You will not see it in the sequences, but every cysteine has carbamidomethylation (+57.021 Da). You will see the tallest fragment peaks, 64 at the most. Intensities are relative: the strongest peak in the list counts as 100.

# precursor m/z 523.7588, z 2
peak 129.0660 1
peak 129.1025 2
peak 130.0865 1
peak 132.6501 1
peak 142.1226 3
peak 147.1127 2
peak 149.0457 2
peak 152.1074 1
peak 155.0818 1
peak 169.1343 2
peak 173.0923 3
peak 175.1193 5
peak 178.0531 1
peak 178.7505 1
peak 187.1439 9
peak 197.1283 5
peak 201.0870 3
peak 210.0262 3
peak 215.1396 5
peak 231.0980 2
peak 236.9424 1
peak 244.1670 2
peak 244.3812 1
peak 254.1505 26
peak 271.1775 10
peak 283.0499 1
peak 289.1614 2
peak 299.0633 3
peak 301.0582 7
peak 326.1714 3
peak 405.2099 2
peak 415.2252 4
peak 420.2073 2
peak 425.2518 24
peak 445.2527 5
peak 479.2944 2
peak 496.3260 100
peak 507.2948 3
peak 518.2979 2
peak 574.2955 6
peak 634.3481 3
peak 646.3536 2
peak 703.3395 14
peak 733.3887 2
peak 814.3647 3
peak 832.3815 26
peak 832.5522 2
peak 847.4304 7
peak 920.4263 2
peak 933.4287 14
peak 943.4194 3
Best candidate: LTEEEK(fo)NR (confidence 0.90)
Calculated mass: 1045.5040 Da; Error: -0.9 ppm; Cleavages seen: 7 of 7; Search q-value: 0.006; Protein's organism: Bos taurus; Measured neutral mass: 1045.503 Da
Fragment matches: y1 175.12 | a2 187.14 | b2-H2O 197.13 | b2 215.14 | y2 289.16 | b3-H2O 326.17 | y3 445.25 | y4 574.30 | y5 703.34 | y6-H2O 814.36 | y6 832.38 | y7 933.43

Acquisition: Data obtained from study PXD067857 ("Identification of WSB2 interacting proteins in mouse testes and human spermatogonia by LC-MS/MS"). Species in the dataset: Homo sapiens and Mus musculus. The sample: material: spermatogonia cell line lysate; treatment: control IgG pull-down. Digestion enzyme: trypsin. Tandem mass spectra were obtained on Orbitrap Fusion Lumos. Where isotope peaks gave a fragment's charge, it was converted to its singly charged m/z.